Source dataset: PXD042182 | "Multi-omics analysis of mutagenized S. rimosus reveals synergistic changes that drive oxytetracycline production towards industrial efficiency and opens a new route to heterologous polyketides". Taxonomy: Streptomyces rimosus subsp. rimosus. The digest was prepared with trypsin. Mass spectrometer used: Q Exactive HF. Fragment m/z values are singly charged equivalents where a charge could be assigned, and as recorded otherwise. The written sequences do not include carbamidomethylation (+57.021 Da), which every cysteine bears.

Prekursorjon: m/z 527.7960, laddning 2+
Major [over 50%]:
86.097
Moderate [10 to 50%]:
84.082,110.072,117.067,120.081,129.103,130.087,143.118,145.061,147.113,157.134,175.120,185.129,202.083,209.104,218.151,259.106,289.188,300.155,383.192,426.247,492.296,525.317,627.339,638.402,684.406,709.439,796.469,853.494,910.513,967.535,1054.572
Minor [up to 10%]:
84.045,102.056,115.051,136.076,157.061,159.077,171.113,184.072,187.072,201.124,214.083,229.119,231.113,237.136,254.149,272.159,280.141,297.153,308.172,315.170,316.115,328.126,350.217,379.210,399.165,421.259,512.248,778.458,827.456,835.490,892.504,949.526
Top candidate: GGISLPHFAR
Reliability: probable
Competing matches: -
Formula: C48H75N15O12
Matched intensity: 22%
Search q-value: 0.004
Protein's organism: Streptomyces rimosus
Annotated peaks: 175.12 (y1), 627.34 (y5), 827.46 (y7), 115.05 (b2), 315.17 (b4), 297.15 (b4-18), 86.10 (imm L/I), 110.07 (imm H), 120.08 (imm F)